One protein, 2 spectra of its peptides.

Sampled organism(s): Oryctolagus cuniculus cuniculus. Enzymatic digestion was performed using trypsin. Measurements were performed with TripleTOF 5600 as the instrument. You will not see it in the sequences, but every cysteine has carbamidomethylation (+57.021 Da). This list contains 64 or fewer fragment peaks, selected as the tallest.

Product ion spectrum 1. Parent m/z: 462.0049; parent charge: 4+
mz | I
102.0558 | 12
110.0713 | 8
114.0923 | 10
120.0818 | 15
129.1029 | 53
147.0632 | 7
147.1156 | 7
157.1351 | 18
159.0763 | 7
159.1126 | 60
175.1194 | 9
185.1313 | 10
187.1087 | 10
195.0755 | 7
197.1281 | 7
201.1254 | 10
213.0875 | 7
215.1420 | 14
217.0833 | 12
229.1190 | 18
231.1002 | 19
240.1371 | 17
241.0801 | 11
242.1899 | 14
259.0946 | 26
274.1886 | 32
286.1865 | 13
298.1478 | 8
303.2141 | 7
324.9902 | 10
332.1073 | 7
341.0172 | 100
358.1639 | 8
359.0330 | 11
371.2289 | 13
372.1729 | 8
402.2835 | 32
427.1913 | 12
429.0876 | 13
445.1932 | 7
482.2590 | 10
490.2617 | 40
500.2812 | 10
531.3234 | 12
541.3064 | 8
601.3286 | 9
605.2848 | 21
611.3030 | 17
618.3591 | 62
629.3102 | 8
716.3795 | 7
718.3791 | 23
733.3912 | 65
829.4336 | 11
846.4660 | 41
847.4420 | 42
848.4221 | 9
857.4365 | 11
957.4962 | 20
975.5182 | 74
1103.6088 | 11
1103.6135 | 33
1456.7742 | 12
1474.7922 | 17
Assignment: LASVEELKEIDSEVRK [0.99]
Peak annotations:
| m/z | ion |
|---|---|
| 975.5182 | y8 |
| 733.3912 | y6 |
| 618.3591 | y5 |
| 129.1029 | y1-H2O |
| 846.4660 | y7 |
| 402.2835 | y3 |
| 957.4962 | y8-H2O |
| 157.1351 | a2 |
| 1474.7922 | y12 |
| 611.3030 | b6-H2O |
| 371.2289 | b4 |
| 286.1865 | y2-NH3 |
| 102.0558 | imm E |
| 531.3234 | y4 |
| 1456.7742 | y12-H2O |
| 829.4336 | y7-NH3 |
| 1103.6088 | y9 |
| 482.2590 | b5-H2O |
| 500.2812 | b5 |
| 185.1313 | b2 |
| 601.3286 | y5-NH3 |
| 629.3102 | b6 |
| 358.1639 | internal VEE |
| 445.1932 | internal SVEE |
| 303.2141 | y2 |
| 147.1156 | y1 |
| 332.1073 | internal DSE |

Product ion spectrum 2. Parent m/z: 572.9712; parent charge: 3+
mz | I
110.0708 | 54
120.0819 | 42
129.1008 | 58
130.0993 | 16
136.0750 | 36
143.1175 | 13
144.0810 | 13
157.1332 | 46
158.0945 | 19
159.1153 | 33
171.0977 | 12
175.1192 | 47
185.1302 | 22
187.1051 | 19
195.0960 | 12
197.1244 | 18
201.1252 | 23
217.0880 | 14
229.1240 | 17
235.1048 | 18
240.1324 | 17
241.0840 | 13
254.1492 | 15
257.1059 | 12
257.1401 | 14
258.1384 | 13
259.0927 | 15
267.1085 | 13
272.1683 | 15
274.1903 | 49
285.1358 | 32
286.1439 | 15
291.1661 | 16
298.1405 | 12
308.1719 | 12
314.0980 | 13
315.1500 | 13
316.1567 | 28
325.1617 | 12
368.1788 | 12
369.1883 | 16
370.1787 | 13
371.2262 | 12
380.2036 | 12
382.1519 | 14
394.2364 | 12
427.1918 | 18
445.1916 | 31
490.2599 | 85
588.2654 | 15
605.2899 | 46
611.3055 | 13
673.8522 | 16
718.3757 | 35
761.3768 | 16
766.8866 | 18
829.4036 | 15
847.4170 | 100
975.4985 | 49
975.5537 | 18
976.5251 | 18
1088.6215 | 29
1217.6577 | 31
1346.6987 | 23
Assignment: LASVEELKEIDSEVR [0.99]
Peak annotations:
| m/z | ion |
|---|---|
| 847.4170 | y7 |
| 490.2599 | y4 |
| 274.1903 | y2 |
| 975.4985 | y8 |
| 175.1192 | y1 |
| 605.2899 | y5 |
| 157.1332 | a2 |
| 718.3757 | y6 |
| 445.1916 | internal SVEE |
| 1217.6577 | y10 |
| 1346.6987 | y11 |
| 185.1302 | b2 |
| 158.0945 | y1-NH3 |
| 766.8866 | y13++ |
| 673.8522 | y11++ |
| 588.2654 | y5-NH3 |
| 254.1492 | b3-H2O |
| 829.4036 | y7-H2O |
| 259.0927 | internal EE |
| 241.0840 | internal EE-H2O |
| 611.3055 | b6-H2O |
| 371.2262 | b4 |

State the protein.
Pyruvate dehydrogenase E1 component subunit alpha (PDHA2, G1SHS1).

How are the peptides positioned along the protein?
LASVEELKEIDSEVR (330-344), LASVEELKEIDSEVRK (330-345).

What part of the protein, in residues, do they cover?
4%, that is 16 of 391 residues.